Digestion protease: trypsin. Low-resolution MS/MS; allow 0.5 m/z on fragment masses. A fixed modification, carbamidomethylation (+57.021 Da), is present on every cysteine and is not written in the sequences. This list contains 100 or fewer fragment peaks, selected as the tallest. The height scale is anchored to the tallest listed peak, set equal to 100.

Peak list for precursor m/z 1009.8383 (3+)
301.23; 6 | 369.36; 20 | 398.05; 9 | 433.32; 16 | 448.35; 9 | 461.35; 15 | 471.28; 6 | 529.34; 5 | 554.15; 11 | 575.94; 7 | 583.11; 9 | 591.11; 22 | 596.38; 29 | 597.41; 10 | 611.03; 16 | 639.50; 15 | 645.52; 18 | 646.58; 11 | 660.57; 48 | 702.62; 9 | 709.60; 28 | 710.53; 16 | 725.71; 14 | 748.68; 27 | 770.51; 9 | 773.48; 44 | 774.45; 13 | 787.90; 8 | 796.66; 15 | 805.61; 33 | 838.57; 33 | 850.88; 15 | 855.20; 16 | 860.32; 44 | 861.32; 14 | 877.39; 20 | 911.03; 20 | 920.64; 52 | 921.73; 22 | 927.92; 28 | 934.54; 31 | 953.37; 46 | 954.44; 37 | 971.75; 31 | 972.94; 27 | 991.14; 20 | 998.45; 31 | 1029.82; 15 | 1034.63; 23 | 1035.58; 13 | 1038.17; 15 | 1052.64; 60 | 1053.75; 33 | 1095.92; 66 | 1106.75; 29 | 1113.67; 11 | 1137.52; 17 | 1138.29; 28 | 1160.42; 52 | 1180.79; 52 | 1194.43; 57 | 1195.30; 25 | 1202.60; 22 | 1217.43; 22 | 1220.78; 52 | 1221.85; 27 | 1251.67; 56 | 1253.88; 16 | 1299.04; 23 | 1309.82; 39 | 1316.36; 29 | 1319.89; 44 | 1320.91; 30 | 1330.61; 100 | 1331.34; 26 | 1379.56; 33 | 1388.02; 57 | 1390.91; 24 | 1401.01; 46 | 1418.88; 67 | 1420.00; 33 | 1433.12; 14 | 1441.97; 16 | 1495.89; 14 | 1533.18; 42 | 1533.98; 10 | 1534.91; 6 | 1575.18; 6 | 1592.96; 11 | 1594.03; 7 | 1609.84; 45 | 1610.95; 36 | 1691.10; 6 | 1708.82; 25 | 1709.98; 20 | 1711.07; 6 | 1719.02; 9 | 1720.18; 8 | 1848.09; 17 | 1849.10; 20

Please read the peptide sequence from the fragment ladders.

The precursor at m/z 1009.8383 with charge 3+ has a neutral mass of 3026.493 Da.

y series, read from the C-terminus, starting from water plus a proton (19.018):
y? 433.32: +414.30 = an open gap
y? 596.38: +163.06 = Y
y? 709.60: +113.22 = L/I
y? 838.57: +128.97 = E
y? 953.37: +114.80 = D
y? 1052.64: +99.27 = V
y? 1180.79: +128.15 = K/Q
y? 1309.82: +129.03 = E
y? 1495.89: +186.07 = W
y? 1609.84: +113.95 = N
y? 1708.82: +98.98 = V
Intact peptide (MH+) less the final y ion: 1318.68 = an open gap

b ions read from the N-terminal end; the starting point is a proton (1.007):
b? 369.36: +368.35 = an open gap
b? 645.52: +276.16 = a gap that could be E + F, or E + M(+15.99), or L/I + Y
b? 702.62: +57.10 = G
b? 773.48: +70.86 = A
b? 920.64: +147.16 = F
b? 1106.75: +186.11 = W
b? 1220.78: +114.03 = N
b? 1319.89: +99.11 = V
b? 1418.88: +98.99 = V
b? 1719.02: +300.14 = a gap that could be H + Y, or N + W
b? 1848.09: +129.07 = E

Putting the steps together: <368.35><276.16>GAFWNVVNWE(K/Q)VDELY<414.30>. This is not a full sequence. L stands for leucine or isoleucine, which have the same mass.

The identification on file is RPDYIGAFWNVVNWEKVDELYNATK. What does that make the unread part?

RPD accounts for the 368.35 gap (calc. 368.181).
YI accounts for the 276.16 gap (calc. 276.147).
NATK accounts for the 414.30 gap (calc. 414.223).
Whole peptide: calculated 3026.493 Da, measured 3026.493.

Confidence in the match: 99%
What each peak is: 301.23: y3-H2O; 369.36: b3; 433.32: y4; 554.15: b9^2+; 591.11: y10^2+; 596.38: y5; 597.41: y5 M+1; 611.03: b10^2+; 645.52: b5; 660.57: b11^2+; 702.62: b6; 709.60: y6; 710.53: y6 M+1; 748.68: y12^2+; 773.48: b7; 774.45: b7 M+1; 796.66: y13-H2O^2+; 805.61: y13^2+; 838.57: y7; 855.20: y14^2+; 860.32: b14^2+; 920.64: b8; 921.73: b8 M+1; 927.92: b23^3+; 953.37: y8; 1034.63: y9-H2O; 1035.58: y9-H2O M+1; 1038.17: b17^2+; 1052.64: y9; 1053.75: y9 M+1; 1095.92: b18^2+; 1106.75: b9; 1160.42: b19^2+; 1180.79: y10; 1220.78: b10; 1221.85: b10 M+1; 1309.82: y11; 1319.89: b11; 1320.91: b11 M+1; 1330.61: y22^2+; 1388.02: y23^2+; 1390.91: b23^2+; 1418.88: b12; 1420.00: b12 M+1; 1495.89: y12; 1609.84: y13; 1610.95: y13 M+1; 1708.82: y14; 1709.98: y14 M+1; 1719.02: b14; 1720.18: b14 M+1; 1848.09: b15; 1849.10: b15 M+1